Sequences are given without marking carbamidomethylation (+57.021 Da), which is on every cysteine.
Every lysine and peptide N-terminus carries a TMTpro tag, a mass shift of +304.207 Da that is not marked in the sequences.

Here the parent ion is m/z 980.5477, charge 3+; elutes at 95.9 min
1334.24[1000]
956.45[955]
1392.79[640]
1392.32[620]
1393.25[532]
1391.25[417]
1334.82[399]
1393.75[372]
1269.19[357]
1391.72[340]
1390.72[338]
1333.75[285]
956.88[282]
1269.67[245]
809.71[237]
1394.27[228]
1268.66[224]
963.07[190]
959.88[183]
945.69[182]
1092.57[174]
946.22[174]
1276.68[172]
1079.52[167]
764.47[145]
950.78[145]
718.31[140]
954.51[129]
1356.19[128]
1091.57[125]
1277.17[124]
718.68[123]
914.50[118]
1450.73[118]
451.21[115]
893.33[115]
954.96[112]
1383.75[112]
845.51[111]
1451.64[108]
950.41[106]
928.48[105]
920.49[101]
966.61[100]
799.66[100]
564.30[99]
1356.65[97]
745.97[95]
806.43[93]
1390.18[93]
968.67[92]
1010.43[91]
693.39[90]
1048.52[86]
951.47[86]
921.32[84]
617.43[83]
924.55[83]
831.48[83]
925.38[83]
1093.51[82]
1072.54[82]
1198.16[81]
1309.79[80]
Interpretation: VAAAVEQVLYAPRPQLPAGLSDDVR
Match confidence: 90%
Mods: only the fixed ones
Monoisotopic mass: 2938.6201 Da
Precursor error: +0.4 ppm
Explained intensity: 16%
Cleavages seen: 7 of 24
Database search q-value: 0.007
Species: Streptomyces formicae
Neutral mass: 2938.621 Da
Peak identities:
1334.24[1000] <?>
956.45[955] <b7-NH3>
1392.79[640] <?>
1392.32[620] <?>
1393.25[532] <?>
1391.25[417] <?>
1334.82[399] <?>
1393.75[372] <?>
1269.19[357] <?>
1391.72[340] <?>
1390.72[338] <?>
1333.75[285] <b23^2>
956.88[282] <?>
1269.67[245] <?>
809.71[237] <?>
1394.27[228] <?>
1268.66[224] <y24^2>
963.07[190] <?>
959.88[183] <?>
945.69[182] <?>
1092.57[174] <?>
946.22[174] <?>
1276.68[172] <b22^2>
1079.52[167] <?>
764.47[145] <?>
950.78[145] <?>
718.31[140] <?>
954.51[129] <?>
1356.19[128] <?>
1091.57[125] <?>
1277.17[124] <?>
718.68[123] <?>
914.50[118] <?>
1450.73[118] <?>
451.21[115] <?>
893.33[115] <?>
954.96[112] <?>
1383.75[112] <b24^2>
845.51[111] <b6>
1451.64[108] <?>
950.41[106] <?>
928.48[105] <?>
920.49[101] <?>
966.61[100] <?>
799.66[100] <?>
564.30[99] <?>
1356.65[97] <?>
745.97[95] <?>
806.43[93] <?>
1390.18[93] <?>
968.67[92] <?>
1010.43[91] <?>
693.39[90] <?>
1048.52[86] <y19^2>
951.47[86] <?>
921.32[84] <?>
617.43[83] <b4>
924.55[83] <?>
831.48[83] <?>
925.38[83] <?>
1093.51[82] <?>
1072.54[82] <b8>
1198.16[81] <?>
1309.79[80] <?>

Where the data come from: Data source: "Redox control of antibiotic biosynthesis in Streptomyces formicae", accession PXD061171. organism=Streptomyces formicae. Recorded for this sample: material: whole-cell biomass; medium: SFM agar; time: 5 days growth. Protein digestion was performed with trypsin. MS/MS on Orbitrap Eclipse, fragmentation by CID. Fragment masses are of low resolution, good to about 0.5 m/z.